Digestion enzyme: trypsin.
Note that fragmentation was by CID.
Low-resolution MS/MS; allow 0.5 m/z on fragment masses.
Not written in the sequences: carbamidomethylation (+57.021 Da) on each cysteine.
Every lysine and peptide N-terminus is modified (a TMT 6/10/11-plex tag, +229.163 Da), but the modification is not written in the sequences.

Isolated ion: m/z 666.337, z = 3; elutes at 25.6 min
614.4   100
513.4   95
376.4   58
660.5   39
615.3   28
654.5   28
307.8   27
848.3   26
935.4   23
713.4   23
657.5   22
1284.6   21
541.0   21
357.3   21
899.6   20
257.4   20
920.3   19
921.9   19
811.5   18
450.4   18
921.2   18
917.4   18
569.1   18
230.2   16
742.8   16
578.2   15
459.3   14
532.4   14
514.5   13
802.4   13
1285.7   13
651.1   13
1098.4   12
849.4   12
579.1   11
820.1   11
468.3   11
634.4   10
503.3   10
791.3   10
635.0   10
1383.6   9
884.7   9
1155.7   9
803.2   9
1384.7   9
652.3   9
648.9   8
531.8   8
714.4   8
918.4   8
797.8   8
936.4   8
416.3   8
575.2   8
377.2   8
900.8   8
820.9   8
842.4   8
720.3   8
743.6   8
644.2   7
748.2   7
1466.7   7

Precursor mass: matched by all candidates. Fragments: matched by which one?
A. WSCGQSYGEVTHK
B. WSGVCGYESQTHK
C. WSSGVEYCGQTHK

Select A (WSCGQSYGEVTHK).

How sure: 99%
Matched peaks:
257.4 y2^2+
307.8 y3^2+
357.3 y4^2+
376.4 y1
377.2 y1 M+1
416.3 b1
450.4 y6^2+
459.3 b6-H2O^2+
468.3 b6^2+
503.3 b2
513.4 y2
514.5 y2 M+1
531.8 y7^2+
541.0 b7-H2O^2+
575.2 y8^2+
578.2 b8^2+
614.4 y3
615.3 y3 M+1
660.5 precursor-H2O^3+
713.4 y4
714.4 y4 M+1
720.3 b4
742.8 b11^2+
748.2 y11^2+
791.3 y12^2+
802.4 b12-H2O^2+
811.5 b12^2+
842.4 y5
848.3 b5
849.4 b5 M+1
899.6 y6
900.8 y6 M+1
935.4 b6
936.4 b6 M+1
1098.4 b7
1155.7 b8
1284.6 b9
1285.7 b9 M+1
1383.6 b10
1384.7 b10 M+1
1466.7 b11-H2O